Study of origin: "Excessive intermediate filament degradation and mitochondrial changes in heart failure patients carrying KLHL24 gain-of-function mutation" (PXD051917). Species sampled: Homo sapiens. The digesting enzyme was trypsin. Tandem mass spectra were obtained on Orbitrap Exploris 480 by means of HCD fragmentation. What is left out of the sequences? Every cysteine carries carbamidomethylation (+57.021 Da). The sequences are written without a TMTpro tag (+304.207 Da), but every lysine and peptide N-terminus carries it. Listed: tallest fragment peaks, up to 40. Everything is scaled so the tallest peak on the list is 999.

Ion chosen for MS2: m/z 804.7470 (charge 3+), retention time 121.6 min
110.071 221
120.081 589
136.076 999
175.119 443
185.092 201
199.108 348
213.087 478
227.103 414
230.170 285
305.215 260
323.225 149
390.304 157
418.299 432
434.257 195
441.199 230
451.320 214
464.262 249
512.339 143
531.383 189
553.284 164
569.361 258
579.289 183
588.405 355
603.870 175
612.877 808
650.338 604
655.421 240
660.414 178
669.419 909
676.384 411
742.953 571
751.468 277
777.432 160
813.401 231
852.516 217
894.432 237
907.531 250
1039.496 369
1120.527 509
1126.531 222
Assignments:
  175.119 y1 +R
  464.262 y4 +AFA
  579.289 y5 +D
  894.432 y8 +TVD
  1120.527 y10 +PE
  418.299 b1 +I
  531.383 b2 +I
  588.405 b3 +G
  751.468 b4 +Y
  852.516 b5 +T
  390.304 a1
  441.199 internal PDLD
  120.081 imm F
  136.076 imm Y
  305.215 cleaved tag
Proposed sequence: IIGYTPDLDPETVDDAFAR
Probability correct: 0.99
Modified residues: only the fixed ones | Precursor mass error: +0.4 ppm | Explained intensity: 39% | Backbone bonds with an ion: 10 of 18 | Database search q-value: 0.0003 | Protein: 72 kDa type IV collagenase (MMP2, P08253) | Protein positions: 128-146